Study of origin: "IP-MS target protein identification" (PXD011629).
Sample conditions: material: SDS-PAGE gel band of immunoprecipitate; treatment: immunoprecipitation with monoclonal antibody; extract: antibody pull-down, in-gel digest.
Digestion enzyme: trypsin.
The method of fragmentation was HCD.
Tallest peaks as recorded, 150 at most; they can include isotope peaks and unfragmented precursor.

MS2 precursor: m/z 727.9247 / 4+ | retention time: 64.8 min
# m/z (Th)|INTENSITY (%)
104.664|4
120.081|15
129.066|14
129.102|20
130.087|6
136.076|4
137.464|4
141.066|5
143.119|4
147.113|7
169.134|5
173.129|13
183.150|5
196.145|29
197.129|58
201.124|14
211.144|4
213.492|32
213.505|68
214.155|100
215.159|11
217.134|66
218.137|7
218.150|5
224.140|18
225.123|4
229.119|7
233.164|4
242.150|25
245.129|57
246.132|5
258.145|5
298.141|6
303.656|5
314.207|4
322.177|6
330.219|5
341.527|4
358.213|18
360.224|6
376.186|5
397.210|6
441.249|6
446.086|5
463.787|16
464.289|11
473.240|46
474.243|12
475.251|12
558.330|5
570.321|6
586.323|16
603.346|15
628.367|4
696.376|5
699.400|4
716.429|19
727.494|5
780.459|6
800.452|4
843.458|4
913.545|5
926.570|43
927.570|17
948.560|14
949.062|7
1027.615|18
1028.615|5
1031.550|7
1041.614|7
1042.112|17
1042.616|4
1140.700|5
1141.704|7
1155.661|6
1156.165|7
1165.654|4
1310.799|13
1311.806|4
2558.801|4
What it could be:
#1 QLPFIDISVAVATDKGLLTPIIKDAAAK [very strong, 99%]
PTMs: none
Elemental formula: C134H226N32O39
Mass error: +0.4 ppm
Share of listed intensity explained: 69%
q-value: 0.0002
Protein: Pyruvate dehydrogenase protein X component, mitochondrial (PDHX, O00330)
Stretches of unproven order: Q1-L2, P3-I5, D6-I7, S8-V9, A10-K15, G16-L17, P20-I21
Fragment assignments:
120.081 → immonium F
129.102 → y1-H2O
130.087 → y1-NH3
147.113 → y1
183.150 → int LP-CO
201.124 → y2-NH3
211.144 → int LP
214.155 → a2
215.159 → a2+i
217.134 → int PF-CO
218.137 → int PF-CO+i
218.150 → y2
224.140 → b2-H2O
225.123 → b2-NH3
229.119 → int ID
242.150 → b2
245.129 → int PF
246.132 → int PF+i
258.145 → int SVA
322.177 → b3-NH3
358.213 → int LPF
360.224 → y4
376.186 → int FID
463.787 → y9²⁺
464.289 → y9²⁺+i
473.240 → int PFID
474.243 → int PFID+i
475.251 → y5
586.323 → y6-NH3
603.346 → y6
696.376 → b6-H2O
699.400 → y7-NH3
716.429 → y7
926.570 → y9
927.570 → y9+i
948.560 → y19²⁺
949.062 → y19²⁺+i
1027.615 → y10
1028.615 → y10+i
1041.614 → y21²⁺
1042.112 → y21²⁺+i
1042.616 → y21²⁺+2i
1140.700 → y11
1141.704 → y11+i
1155.661 → y23²⁺
1156.165 → y23²⁺+i
1165.654 → b11-H2O
1310.799 → y13
1311.806 → y13+i